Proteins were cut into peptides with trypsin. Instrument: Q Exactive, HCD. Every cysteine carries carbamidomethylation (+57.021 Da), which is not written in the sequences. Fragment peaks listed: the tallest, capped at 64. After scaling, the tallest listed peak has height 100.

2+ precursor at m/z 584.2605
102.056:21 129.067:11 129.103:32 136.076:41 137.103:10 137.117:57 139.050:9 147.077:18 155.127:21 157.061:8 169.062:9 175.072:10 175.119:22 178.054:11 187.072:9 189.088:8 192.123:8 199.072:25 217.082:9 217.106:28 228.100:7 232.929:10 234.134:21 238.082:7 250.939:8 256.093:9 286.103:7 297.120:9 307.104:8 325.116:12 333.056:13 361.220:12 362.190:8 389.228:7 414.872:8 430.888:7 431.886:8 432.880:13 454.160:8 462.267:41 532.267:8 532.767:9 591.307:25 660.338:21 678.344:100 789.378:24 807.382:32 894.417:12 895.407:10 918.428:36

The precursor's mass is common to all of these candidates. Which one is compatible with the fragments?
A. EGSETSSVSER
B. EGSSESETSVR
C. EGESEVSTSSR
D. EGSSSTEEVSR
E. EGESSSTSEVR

EGSSESETSVR, option B.

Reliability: 99%
Peak annotations: 102.056 a1 | 169.062 b2-H2O | 175.119 y1 | 187.072 b2 | 256.093 b3-H2O | 361.220 y3 | 462.267 y4 | 591.307 y5 | 660.338 y6-H2O | 678.344 y6 | 789.378 y7-H2O | 807.382 y7 | 894.417 y8